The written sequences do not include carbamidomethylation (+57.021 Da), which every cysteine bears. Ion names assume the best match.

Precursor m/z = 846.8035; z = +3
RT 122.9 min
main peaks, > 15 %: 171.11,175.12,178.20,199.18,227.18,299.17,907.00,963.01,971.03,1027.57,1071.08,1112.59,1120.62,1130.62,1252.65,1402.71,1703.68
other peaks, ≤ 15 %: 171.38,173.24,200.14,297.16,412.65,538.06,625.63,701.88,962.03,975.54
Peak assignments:
175.12,y1 +R
1130.62,y10
907.00,y17²⁺
971.03,y18²⁺ +Q
1027.57,y19²⁺ +I
1071.08,y20²⁺ +S
1120.62,y21²⁺ +V
171.11,b2 +GL
299.17,b3 +Q
1112.59,y10-H2O
962.03,y18-H2O²⁺
Sequence: GLQVSIQGEAVAVRPGEDVLFVVR
How sure: good, 90%
Elemental formula: C113H188N32O34
Share of listed intensity explained: 62%
Backbone bonds with an ion: 8 of 23
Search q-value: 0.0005
Protein match: VPS10 domain-containing receptor SorCS2 (SORCS2, Q96PQ0)
Location: 782-805
Order not fixed by the main ion series: G1-L2, G8-R14, P15-V23

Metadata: Species sampled: Homo sapiens. Sample details: material: retinal pigment epithelium, organelle-enriched fraction; clinical group: early AMD (Minnesota Grading System stage 2). The protease here was trypsin. For these measurements the instrument was Orbitrap Fusion Lumos.